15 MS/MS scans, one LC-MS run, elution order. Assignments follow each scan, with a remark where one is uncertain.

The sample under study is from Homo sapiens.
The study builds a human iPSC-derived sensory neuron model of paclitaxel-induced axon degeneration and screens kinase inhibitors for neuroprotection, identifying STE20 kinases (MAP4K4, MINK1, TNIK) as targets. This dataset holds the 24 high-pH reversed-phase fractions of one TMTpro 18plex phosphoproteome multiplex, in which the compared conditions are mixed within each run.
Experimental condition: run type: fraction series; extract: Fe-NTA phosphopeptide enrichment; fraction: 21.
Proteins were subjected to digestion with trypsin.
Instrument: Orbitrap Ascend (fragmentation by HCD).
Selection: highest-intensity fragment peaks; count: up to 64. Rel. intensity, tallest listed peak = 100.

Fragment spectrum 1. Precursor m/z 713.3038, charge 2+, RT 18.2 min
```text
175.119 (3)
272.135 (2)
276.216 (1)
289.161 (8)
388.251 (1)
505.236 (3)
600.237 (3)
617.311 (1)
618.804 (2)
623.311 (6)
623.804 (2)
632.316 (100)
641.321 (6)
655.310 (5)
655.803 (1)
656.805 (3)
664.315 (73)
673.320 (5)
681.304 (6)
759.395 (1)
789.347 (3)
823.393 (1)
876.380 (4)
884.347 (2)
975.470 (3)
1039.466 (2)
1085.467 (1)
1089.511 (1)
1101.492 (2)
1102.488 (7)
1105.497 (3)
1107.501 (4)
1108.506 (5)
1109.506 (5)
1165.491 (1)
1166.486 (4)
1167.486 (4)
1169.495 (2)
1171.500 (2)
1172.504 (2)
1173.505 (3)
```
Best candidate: [+304.2071]-M[+15.9949]SGSAS[+79.9663]SENR 50%; alternatively [+304.2071]-M[+15.9949]SGS[+79.9663]ASSENR 35%; alternatively [+304.2071]-M[+15.9949]S[+79.9663]GSASSENR 15%
Identified fragments, taking the likeliest candidate: 175.119 -> y1, 272.135 -> y2-NH3, 289.161 -> y2, 505.236 -> y4, 664.315 -> parent-H3PO4++, 681.304 -> parent-CH4SO++, 789.347 -> y8-H3PO4, 823.393 -> b6-H3PO4, 876.380 -> y9-H3PO4, 1039.466 -> b8-H3PO4

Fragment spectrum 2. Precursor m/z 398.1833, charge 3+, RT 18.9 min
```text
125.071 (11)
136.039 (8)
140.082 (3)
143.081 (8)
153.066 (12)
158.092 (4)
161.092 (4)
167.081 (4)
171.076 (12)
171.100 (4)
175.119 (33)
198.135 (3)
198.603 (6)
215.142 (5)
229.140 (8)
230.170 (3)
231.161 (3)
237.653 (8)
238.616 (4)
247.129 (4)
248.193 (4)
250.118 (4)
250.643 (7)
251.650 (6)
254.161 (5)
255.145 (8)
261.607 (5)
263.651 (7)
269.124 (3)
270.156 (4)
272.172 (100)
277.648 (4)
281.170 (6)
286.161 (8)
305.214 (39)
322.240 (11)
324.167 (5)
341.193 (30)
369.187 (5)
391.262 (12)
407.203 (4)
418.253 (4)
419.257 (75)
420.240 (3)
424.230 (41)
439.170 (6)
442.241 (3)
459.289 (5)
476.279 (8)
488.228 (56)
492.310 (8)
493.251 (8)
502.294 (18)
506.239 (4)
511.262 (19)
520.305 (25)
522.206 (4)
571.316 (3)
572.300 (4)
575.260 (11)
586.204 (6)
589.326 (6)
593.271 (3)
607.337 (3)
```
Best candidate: [+304.2071]-NTSM[+15.9949]S[+79.9663]PR 99%
Error: +0.1 ppm
Intensity explained: 61%
Cleavages seen: 6 of 6
Identified fragments: 158.092 -> y1-NH3, 171.100 -> y3-H3PO4++, 175.119 -> y1, 254.161 -> y2-H2O, 255.145 -> y2-NH3, 272.172 -> y2, 305.214 -> tag ion, 341.193 -> y3-H3PO4, 391.262 -> a1, 419.257 -> b1, 439.170 -> y3, 488.228 -> y4-H3PO4, 492.310 -> a2, 502.294 -> b2-H2O, 520.305 -> b2, 522.206 -> y4-CH4SO, 575.260 -> y5-H3PO4, 586.204 -> y4, 589.326 -> b3-H2O, 607.337 -> b3

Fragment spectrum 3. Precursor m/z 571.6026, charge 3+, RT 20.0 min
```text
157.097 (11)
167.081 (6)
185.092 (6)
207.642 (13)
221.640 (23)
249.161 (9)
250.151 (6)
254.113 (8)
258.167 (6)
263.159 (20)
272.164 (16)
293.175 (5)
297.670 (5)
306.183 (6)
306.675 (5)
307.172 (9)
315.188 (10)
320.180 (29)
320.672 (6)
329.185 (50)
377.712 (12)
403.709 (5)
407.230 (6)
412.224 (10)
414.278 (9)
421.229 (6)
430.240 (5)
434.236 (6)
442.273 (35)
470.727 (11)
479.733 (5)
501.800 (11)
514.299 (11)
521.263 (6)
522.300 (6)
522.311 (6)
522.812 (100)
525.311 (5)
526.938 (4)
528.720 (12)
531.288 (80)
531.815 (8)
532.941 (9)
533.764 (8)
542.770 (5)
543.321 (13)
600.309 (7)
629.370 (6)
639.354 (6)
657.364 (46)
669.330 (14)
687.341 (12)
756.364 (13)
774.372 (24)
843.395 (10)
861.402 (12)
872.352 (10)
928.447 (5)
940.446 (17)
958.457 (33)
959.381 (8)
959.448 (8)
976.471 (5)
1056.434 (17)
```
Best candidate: [+304.2071]-HTNPSSSS[+79.9663]PGTRT 95%; alternatively [+304.2071]-HTNPSSS[+79.9663]SPGTRT 5%
Error: +0.5 ppm
Intensity explained: 61%
Cleavages seen: 7 of 12
Identified fragments, taking the likeliest candidate: 157.097 -> int. PS-CO, 167.081 -> int. PS-H2O, 185.092 -> int. PS, 221.640 -> b1++, 263.159 -> b2-H2O++, 272.164 -> b2++, 320.180 -> b3-H2O++, 320.672 -> b3-NH3++, 329.185 -> b3++, 377.712 -> b4++, 412.224 -> b5-H2O++, 414.278 -> a1, 421.229 -> b5++, 434.236 -> y4, 442.273 -> b1, 479.733 -> y10-H3PO4++, 525.311 -> b2-H2O, 528.720 -> y10++, 531.288 -> y5, 542.770 -> b8-H3PO4++, 543.321 -> b2, 600.309 -> y6-H3PO4, 629.370 -> a3, 639.354 -> b3-H2O, 657.364 -> b3, 687.341 -> y7-H3PO4, 774.372 -> y8-H3PO4, 861.402 -> y9-H3PO4, 872.352 -> y8, 958.457 -> y10-H3PO4, 959.381 -> y9, 1056.434 -> y10

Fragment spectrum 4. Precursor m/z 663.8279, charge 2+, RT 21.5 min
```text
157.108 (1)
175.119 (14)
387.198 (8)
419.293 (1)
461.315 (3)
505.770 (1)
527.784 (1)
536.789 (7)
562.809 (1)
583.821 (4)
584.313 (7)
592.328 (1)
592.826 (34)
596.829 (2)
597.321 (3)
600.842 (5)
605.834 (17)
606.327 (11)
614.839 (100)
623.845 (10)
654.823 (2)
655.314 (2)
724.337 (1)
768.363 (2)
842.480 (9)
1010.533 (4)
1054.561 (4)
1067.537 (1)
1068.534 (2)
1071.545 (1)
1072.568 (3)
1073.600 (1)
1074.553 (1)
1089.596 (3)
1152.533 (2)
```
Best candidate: [+304.2071]-RPNTS[+79.9663]PDR 85%; alternatively [+304.2071]-RPNT[+79.9663]SPDR 5%
Error: -0.1 ppm
Intensity explained: 54%
Cleavages seen: 3 of 7
Identified fragments, taking the likeliest candidate: 157.108 -> y1-H2O, 175.119 -> y1, 387.198 -> y3, 461.315 -> b1, 527.784 -> b7-H3PO4++, 614.839 -> parent-H3PO4++, 654.823 -> parent-H2O++, 655.314 -> parent-NH3++, 768.363 -> y7-H3PO4, 842.480 -> b5-H3PO4, 1054.561 -> b7-H3PO4, 1152.533 -> b7

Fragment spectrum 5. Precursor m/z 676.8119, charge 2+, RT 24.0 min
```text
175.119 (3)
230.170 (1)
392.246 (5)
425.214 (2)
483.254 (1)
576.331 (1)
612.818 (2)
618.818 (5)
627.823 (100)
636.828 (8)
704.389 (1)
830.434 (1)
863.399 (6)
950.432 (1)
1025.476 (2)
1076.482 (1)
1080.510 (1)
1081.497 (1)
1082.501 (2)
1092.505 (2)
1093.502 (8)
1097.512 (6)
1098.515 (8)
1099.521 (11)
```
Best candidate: [+304.2071]-SPSQGS[+79.9663]YSR 98%
Error: -0.1 ppm
Intensity explained: 66%
Cleavages seen: 5 of 8
Identified fragments: 175.119 -> y1, 392.246 -> b1, 425.214 -> y3, 576.331 -> b3, 627.823 -> parent-H3PO4++, 704.389 -> b4, 830.434 -> b6-H3PO4, 863.399 -> y8-H3PO4

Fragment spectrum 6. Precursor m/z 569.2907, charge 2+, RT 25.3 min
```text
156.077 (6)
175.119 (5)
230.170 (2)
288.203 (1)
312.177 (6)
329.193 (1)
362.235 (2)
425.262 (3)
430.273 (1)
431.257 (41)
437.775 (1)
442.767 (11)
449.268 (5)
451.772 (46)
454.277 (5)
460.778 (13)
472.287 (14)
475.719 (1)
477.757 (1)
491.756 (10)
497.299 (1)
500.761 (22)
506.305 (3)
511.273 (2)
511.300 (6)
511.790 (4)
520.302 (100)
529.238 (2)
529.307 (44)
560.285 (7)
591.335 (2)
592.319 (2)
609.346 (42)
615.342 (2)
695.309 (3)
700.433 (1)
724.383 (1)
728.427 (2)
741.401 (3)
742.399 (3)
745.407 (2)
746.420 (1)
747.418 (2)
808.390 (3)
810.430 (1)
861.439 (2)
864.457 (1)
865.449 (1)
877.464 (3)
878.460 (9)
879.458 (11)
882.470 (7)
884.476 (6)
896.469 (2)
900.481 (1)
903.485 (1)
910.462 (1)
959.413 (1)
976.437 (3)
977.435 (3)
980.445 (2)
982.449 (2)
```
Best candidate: [+304.2071]-GS[+79.9663]PSLRH 98%
Error: +0.4 ppm
Intensity explained: 50%
Cleavages seen: 5 of 6
Identified fragments: 156.077 -> y1, 312.177 -> y2, 362.235 -> b1, 425.262 -> y3, 431.257 -> b2-H3PO4, 442.767 -> b6-H3PO4++, 454.277 -> int. PSLR, 491.756 -> b6++, 520.302 -> parent-H3PO4++, 529.238 -> b2, 560.285 -> parent-H2O++, 591.335 -> y5-H2O, 592.319 -> y5-NH3, 609.346 -> y5, 615.342 -> b4-H3PO4, 695.309 -> b4-H2O, 728.427 -> b5-H3PO4, 808.390 -> b5-H2O

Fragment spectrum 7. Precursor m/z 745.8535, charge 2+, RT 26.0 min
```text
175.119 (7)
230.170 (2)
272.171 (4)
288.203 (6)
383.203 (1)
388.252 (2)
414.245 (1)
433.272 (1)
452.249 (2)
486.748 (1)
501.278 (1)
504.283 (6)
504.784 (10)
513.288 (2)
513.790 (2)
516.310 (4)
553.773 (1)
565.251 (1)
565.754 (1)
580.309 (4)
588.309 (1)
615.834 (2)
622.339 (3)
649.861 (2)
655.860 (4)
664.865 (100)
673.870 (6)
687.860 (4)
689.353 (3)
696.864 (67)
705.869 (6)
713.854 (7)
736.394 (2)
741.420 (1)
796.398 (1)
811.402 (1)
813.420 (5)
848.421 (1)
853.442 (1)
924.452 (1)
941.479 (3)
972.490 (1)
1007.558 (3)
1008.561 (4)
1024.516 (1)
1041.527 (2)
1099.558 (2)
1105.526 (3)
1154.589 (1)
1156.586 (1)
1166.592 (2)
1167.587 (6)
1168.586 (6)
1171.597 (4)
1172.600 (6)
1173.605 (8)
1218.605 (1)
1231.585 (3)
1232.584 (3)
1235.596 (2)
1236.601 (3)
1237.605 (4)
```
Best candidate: [+304.2071]-M[+15.9949]QPQSSGS[+79.9663]LR 80%; alternatively [+304.2071]-M[+15.9949]QPQSS[+79.9663]GSLR 15%
Identified fragments, taking the likeliest candidate: 175.119 -> y1, 288.203 -> y2, 414.245 -> y4-H3PO4, 452.249 -> b1, 501.278 -> y5-H3PO4, 516.310 -> b2-CH4SO, 580.309 -> b2, 588.309 -> y6-H3PO4, 696.864 -> parent-H3PO4++, 713.854 -> parent-CH4SO++, 741.420 -> b4-CH4SO, 813.420 -> y8-H3PO4, 941.479 -> y9-H3PO4, 1105.526 -> b8-H3PO4, 1218.605 -> b9-H3PO4

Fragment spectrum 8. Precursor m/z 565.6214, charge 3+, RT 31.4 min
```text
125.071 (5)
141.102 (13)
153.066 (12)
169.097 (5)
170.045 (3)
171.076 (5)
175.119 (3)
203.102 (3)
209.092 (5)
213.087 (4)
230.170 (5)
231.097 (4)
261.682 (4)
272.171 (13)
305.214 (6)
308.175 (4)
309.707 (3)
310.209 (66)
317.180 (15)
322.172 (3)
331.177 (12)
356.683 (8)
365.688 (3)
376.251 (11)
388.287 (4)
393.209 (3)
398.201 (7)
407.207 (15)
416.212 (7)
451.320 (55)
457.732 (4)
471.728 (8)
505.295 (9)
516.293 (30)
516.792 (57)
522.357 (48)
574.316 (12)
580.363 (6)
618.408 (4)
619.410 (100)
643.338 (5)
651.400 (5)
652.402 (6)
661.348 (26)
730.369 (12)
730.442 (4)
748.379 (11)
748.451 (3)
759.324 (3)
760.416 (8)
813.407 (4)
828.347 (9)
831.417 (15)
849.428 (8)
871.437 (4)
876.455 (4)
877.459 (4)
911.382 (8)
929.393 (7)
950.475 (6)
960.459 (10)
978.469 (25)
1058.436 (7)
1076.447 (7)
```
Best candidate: [+304.2071]-AES[+79.9663]SSTEPAK[+304.2071] 90%; alternatively [+304.2071]-AESS[+79.9663]STEPAK[+304.2071] 10%
Error: +0.2 ppm
Intensity explained: 57%
Cleavages seen: 7 of 9
Identified fragments, taking the likeliest candidate: 141.102 -> int. PA-CO, 169.097 -> int. PA, 203.102 -> int. TE-CO, 213.087 -> int. TE-H2O, 231.097 -> int. TE, 261.682 -> y2++, 305.214 -> tag ion, 310.209 -> y3++, 376.251 -> b1, 451.320 -> y1, 505.295 -> b2, 522.357 -> y2, 574.316 -> b3-H3PO4, 619.410 -> y3, 661.348 -> b4-H3PO4, 730.442 -> y4-H2O, 748.379 -> b5-H3PO4, 748.451 -> y4, 759.324 -> b4, 828.347 -> b5-H2O, 849.428 -> b6-H3PO4, 929.393 -> b6-H2O, 978.469 -> b7-H3PO4, 1058.436 -> b7-H2O, 1076.447 -> b7

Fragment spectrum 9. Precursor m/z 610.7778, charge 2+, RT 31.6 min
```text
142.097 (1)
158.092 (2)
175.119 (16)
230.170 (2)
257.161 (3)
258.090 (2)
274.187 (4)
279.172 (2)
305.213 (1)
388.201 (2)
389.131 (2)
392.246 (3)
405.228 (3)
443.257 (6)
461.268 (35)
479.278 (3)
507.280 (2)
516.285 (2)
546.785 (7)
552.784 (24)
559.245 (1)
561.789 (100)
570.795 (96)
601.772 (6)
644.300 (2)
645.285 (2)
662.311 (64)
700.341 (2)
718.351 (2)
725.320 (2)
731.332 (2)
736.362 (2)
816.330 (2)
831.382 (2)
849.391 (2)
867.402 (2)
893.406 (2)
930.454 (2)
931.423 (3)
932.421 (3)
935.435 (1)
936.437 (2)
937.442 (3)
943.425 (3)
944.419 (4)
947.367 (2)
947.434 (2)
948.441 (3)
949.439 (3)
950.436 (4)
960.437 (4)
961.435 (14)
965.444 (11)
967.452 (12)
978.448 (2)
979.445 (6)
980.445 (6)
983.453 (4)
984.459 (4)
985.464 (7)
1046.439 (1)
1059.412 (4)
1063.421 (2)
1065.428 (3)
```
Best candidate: [+304.2071]-SS[+79.9663]PC[+57.0215]MVR 99%
Error: -0.4 ppm
Intensity explained: 49%
Cleavages seen: 5 of 6
Identified fragments: 158.092 -> y1-NH3, 175.119 -> y1, 257.161 -> y2-NH3, 258.090 -> int. PC[+57.0215], 274.187 -> y2, 305.213 -> tag ion, 388.201 -> y3-NH3, 389.131 -> int. PC[+57.0215]M, 392.246 -> b1, 405.228 -> y3, 461.268 -> b2-H3PO4, 559.245 -> b2, 561.789 -> parent-H3PO4++, 601.772 -> parent-H2O++, 645.285 -> y5-NH3, 662.311 -> y5, 718.351 -> b4-H3PO4, 731.332 -> y6-H3PO4, 816.330 -> b4, 849.391 -> b5-H3PO4, 947.367 -> b5, 1046.439 -> b6

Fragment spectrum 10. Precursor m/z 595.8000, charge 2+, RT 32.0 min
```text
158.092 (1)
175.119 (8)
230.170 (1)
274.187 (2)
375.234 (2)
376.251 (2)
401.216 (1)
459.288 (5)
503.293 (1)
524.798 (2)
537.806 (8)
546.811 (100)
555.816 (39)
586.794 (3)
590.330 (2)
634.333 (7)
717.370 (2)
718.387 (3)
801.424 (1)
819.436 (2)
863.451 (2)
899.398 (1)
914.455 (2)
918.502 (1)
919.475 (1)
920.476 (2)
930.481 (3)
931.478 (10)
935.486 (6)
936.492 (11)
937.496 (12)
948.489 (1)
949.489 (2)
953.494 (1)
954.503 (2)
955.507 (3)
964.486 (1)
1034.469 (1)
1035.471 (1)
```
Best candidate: [+304.2071]-AT[+79.9663]MQTVR 99%
Error: +0.3 ppm
Intensity explained: 55%
Cleavages seen: 6 of 6
Identified fragments: 158.092 -> y1-NH3, 175.119 -> y1, 274.187 -> y2, 375.234 -> y3, 376.251 -> b1, 459.288 -> b2-H3PO4, 503.293 -> y4, 546.811 -> parent-H3PO4++, 586.794 -> parent-H2O++, 590.330 -> b3-H3PO4, 634.333 -> y5, 717.370 -> y6-H3PO4, 718.387 -> b4-H3PO4, 819.436 -> b5-H3PO4, 899.398 -> b5-H2O, 918.502 -> b6-H3PO4

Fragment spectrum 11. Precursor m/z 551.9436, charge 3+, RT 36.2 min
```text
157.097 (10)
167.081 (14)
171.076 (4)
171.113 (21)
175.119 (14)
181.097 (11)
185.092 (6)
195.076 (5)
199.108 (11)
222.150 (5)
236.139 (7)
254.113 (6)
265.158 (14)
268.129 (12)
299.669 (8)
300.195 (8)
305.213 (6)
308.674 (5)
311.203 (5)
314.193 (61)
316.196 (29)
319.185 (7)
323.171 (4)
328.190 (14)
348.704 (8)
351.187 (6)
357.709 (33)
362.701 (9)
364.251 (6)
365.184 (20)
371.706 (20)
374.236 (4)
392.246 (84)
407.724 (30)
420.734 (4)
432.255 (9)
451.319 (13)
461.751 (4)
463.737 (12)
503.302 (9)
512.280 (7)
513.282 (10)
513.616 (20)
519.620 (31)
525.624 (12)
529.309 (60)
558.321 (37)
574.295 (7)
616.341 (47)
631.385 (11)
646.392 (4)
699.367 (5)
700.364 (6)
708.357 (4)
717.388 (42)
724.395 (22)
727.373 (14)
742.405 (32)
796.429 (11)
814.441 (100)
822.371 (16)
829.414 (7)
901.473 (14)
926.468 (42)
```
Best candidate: [+304.2071]-SPS[+79.9663]PSPTSPGSLR 98%
Error: -0.4 ppm
Intensity explained: 56%
Cleavages seen: 8 of 12
Identified fragments: 157.097 -> int. PS-CO, 167.081 -> int. PS-H2O, 171.113 -> int. PT-CO, 175.119 -> y1, 181.097 -> int. PT-H2O, 185.092 -> int. PS, 199.108 -> int. PT, 265.158 -> y5++, 299.669 -> y6-H2O++, 305.213 -> tag ion, 308.674 -> y6++, 364.251 -> a1, 392.246 -> b1, 407.724 -> y8++, 432.255 -> y4, 512.280 -> y5-NH3, 529.309 -> y5, 558.321 -> b3-H3PO4, 616.341 -> y6, 700.364 -> y7-NH3, 717.388 -> y7, 742.405 -> b5-H3PO4, 796.429 -> y8-H2O, 814.441 -> y8, 822.371 -> b5-H2O, 901.473 -> y9

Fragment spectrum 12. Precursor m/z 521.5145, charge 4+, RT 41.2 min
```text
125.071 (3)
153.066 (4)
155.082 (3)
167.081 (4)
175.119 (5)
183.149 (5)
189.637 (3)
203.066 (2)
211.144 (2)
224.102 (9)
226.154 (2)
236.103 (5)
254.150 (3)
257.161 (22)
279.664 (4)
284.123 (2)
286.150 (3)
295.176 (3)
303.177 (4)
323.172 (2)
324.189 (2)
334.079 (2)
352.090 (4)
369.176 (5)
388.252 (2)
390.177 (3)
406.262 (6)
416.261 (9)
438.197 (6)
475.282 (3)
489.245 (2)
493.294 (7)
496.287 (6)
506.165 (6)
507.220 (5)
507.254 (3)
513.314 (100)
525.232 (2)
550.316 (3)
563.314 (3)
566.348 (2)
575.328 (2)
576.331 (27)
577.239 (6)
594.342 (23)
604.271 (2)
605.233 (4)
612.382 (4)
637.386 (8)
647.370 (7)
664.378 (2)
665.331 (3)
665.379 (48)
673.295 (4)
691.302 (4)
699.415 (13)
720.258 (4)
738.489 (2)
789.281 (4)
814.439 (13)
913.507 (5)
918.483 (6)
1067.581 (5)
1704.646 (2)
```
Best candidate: [+304.2071]-TSTAPSS[+79.9663]PGVDSVPLQR 80%; alternatively [+304.2071]-TSTAPS[+79.9663]SPGVDSVPLQR 20%
Identified fragments, taking the likeliest candidate: 155.082 -> int. PG, 175.119 -> y1, 183.149 -> int. PL-CO, 203.066 -> int. DS, 211.144 -> int. PL, 254.150 -> int. PGV, 257.161 -> y4++, 286.150 -> y2-NH3, 303.177 -> y2, 334.079 -> int. PSS[+79.9663]-H2O, 352.090 -> int. PSS[+79.9663], 369.176 -> int. PGVD, 406.262 -> b1, 416.261 -> y3, 475.282 -> b2-H2O, 493.294 -> b2, 496.287 -> y4-NH3, 506.165 -> int. PSS[+79.9663]PG, 513.314 -> y4, 566.348 -> a3, 576.331 -> b3-H2O, 594.342 -> b3, 605.233 -> int. PSS[+79.9663]PGV, 612.382 -> y5, 637.386 -> a4, 647.370 -> b4-H2O, 665.379 -> b4, 699.415 -> y6, 814.439 -> y7, 913.507 -> y8, 918.483 -> b7-H3PO4, 1067.581 -> y10

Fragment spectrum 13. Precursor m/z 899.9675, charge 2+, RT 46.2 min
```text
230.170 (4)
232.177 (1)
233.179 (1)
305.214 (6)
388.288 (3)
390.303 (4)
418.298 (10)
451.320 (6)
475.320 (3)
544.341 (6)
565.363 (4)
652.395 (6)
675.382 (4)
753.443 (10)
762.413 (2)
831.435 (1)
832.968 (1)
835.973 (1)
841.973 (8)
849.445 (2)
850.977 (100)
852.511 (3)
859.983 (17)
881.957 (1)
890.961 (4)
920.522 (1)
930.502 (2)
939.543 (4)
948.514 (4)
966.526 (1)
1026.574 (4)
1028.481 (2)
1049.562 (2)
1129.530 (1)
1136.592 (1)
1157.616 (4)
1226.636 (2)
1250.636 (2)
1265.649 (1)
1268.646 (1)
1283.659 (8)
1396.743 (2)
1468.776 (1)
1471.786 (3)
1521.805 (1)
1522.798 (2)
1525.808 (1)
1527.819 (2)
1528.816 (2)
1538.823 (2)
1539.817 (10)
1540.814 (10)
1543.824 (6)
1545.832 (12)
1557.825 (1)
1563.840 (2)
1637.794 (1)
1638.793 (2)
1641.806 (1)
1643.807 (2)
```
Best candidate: [+304.2071]-IGS[+79.9663]MSSVTSNK[+304.2071] 99%
Error: +0.6 ppm
Intensity explained: 65%
Cleavages seen: 10 of 10
Identified fragments: 305.214 -> tag ion, 390.303 -> a1, 418.298 -> b1, 451.320 -> y1, 475.320 -> b2, 544.341 -> b3-H3PO4, 565.363 -> y2, 652.395 -> y3, 675.382 -> b4-H3PO4, 753.443 -> y4, 762.413 -> b5-H3PO4, 849.445 -> b6-H3PO4, 850.977 -> parent-H3PO4++, 852.511 -> y5, 890.961 -> parent-H2O++, 939.543 -> y6, 948.514 -> b7-H3PO4, 1026.574 -> y7, 1028.481 -> b7-H2O, 1049.562 -> b8-H3PO4, 1129.530 -> b8-H2O, 1136.592 -> b9-H3PO4, 1157.616 -> y8, 1226.636 -> y9-H3PO4, 1250.636 -> b10-H3PO4, 1283.659 -> y10-H3PO4

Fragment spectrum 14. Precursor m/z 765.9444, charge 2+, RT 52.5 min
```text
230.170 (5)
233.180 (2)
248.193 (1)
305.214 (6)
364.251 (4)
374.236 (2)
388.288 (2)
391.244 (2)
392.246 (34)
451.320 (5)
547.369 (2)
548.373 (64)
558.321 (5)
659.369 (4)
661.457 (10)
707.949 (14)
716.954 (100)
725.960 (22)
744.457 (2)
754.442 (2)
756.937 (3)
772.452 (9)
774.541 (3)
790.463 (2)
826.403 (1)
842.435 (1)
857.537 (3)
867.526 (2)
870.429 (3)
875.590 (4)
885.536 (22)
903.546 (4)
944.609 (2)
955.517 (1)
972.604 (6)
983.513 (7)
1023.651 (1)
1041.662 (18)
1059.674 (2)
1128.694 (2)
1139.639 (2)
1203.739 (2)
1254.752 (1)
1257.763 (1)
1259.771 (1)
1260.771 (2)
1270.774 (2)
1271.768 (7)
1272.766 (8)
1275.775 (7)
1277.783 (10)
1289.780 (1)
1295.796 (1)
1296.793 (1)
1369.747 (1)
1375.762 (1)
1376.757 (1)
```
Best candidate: [+304.2071]-SPS[+79.9663]TLLPK[+304.2071] 95%
Error: +1.8 ppm
Intensity explained: 71%
Cleavages seen: 6 of 7
Identified fragments: 305.214 -> tag ion, 364.251 -> a1, 392.246 -> b1, 451.320 -> y1, 548.373 -> y2, 558.321 -> b3-H3PO4, 659.369 -> b4-H3PO4, 661.457 -> y3, 716.954 -> parent-H3PO4++, 756.937 -> parent-H2O++, 772.452 -> b5-H3PO4, 774.541 -> y4, 842.435 -> a5, 870.429 -> b5, 875.590 -> y5, 885.536 -> b6-H3PO4, 944.609 -> y6-H3PO4, 955.517 -> a6, 983.513 -> b6, 1041.662 -> y7-H3PO4, 1139.639 -> y7

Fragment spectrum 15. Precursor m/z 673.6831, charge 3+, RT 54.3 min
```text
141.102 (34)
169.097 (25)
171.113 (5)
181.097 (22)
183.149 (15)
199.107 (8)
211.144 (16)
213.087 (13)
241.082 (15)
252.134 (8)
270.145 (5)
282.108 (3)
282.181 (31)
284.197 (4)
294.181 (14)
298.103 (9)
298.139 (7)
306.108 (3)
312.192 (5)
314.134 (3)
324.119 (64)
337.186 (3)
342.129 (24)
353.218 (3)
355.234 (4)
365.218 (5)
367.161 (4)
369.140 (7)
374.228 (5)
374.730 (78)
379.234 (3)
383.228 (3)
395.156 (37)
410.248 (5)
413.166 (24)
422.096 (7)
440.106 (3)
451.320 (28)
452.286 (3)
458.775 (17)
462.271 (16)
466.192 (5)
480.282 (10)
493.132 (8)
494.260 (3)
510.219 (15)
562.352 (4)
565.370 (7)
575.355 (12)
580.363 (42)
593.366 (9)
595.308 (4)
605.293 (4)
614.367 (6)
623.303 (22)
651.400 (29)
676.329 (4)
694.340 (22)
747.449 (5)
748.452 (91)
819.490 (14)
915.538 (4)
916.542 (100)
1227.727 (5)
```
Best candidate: [+42.0106]-S[+79.9663]ETAPLAPTIPAPAEK[+304.2071] 95%
Error: -1.1 ppm
Intensity explained: 78%
Cleavages seen: 8 of 15
Identified fragments: 141.102 -> int. AP-CO, 169.097 -> int. AP, 171.113 -> int. PT-CO, 181.097 -> int. PT-H2O, 183.149 -> int. PL-CO, 199.107 -> int. PT, 211.144 -> int. PL, 241.082 -> b2-H3PO4, 252.134 -> int. TAP-H2O, 270.145 -> int. TAP, 282.181 -> int. APL, 294.181 -> int. PTI-H2O, 298.139 -> int. PAE, 312.192 -> int. PTI, 337.186 -> int. PAPA, 342.129 -> b3-H3PO4, 353.218 -> int. APLA, 374.730 -> y4++, 379.234 -> int. PLAP, 383.228 -> int. TAPL, 410.248 -> y5++, 413.166 -> b4-H3PO4, 422.096 -> b3-H2O, 440.106 -> b3, 451.320 -> y1, 458.775 -> y6++, 480.282 -> int. PLAPT, 493.132 -> b4-H2O, 510.219 -> b5-H3PO4, 562.352 -> y2-H2O, 580.363 -> y2, 593.366 -> int. PLAPTI, 614.367 -> y9++, 623.303 -> b6-H3PO4, 651.400 -> y3, 694.340 -> b7-H3PO4, 748.452 -> y4, 819.490 -> y5, 916.542 -> y6, 1227.727 -> y9